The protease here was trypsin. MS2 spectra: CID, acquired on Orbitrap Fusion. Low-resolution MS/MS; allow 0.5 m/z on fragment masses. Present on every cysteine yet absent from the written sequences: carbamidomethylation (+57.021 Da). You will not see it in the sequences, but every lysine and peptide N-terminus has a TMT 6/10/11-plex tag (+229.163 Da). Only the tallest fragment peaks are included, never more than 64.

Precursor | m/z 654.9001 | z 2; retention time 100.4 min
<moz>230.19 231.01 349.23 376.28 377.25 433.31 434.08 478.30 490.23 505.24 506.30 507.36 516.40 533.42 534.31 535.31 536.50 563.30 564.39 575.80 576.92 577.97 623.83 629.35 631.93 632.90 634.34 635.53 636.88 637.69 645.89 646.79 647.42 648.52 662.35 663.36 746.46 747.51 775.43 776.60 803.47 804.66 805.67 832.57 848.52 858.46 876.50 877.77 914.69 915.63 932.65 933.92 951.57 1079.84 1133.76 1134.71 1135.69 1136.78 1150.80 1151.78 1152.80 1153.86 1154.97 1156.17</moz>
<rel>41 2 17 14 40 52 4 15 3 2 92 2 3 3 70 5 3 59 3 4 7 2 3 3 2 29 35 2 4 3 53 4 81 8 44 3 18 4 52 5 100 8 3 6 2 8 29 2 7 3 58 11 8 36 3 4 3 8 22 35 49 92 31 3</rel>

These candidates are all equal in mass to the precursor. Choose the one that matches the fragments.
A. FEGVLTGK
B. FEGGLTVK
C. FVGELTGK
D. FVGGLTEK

Answer: A, FEGVLTGK. Number of matched b and y ions: 14 for A, 8 for B, 12 for C and 8 for D.

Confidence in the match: secure, 99%
Labelled peaks: {"803.47": "y6", "506.30": "b2", "647.42": "y4", "534.31": "y3", "563.30": "b3", "932.65": "y7", "645.89": "precursor-H2O²⁺", "775.43": "b5", "433.31": "y2", "662.35": "b4", "377.25": "b1", "876.50": "b6", "746.46": "y5", "349.23": "a1", "478.30": "a2", "376.28": "y1", "648.52": "y4 13C", "804.66": "y6 13C", "858.46": "b6-H2O", "914.69": "y7-H2O", "776.60": "b5 13C", "629.35": "y4-H2O", "663.36": "b4 13C", "516.40": "y3-H2O", "564.39": "b3 13C", "507.36": "b2 13C", "848.52": "a6"}